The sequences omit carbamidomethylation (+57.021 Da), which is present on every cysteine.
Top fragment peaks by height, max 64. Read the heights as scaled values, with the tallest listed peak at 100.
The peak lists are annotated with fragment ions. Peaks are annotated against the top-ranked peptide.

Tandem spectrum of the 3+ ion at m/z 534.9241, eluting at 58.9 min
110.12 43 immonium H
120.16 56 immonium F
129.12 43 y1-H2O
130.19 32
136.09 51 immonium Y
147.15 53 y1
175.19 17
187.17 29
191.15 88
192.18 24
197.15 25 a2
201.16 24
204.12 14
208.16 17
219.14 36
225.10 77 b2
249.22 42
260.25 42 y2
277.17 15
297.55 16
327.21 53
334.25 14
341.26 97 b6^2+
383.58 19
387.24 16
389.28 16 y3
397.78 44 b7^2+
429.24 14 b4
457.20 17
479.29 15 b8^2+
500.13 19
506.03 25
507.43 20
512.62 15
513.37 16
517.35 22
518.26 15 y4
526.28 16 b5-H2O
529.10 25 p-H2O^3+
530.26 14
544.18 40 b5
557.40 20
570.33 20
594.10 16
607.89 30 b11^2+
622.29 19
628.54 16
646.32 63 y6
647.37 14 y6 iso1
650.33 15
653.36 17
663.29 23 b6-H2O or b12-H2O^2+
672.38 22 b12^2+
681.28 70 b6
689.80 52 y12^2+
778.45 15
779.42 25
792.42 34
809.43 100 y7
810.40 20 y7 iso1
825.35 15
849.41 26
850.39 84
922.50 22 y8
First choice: SHGFDHLYGAEELK
Confidence: 0.99
Formula: C72H103N19O23
Share of listed intensity explained: 54%
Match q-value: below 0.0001
Observed mass: 1601.750 Da
Order taken from the database: S1-H2, G3-F4, G9-A10

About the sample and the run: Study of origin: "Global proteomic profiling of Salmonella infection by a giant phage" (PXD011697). The biological source of the sample is Salmonella phage SPN3US. Recorded for this sample: material: cells; medium: M9CA medium with glucose. The proteins underwent trypsin digestion. Analysis was carried out on Orbitrap Fusion Lumos. Low-resolution MS/MS; allow 0.5 m/z on fragment masses.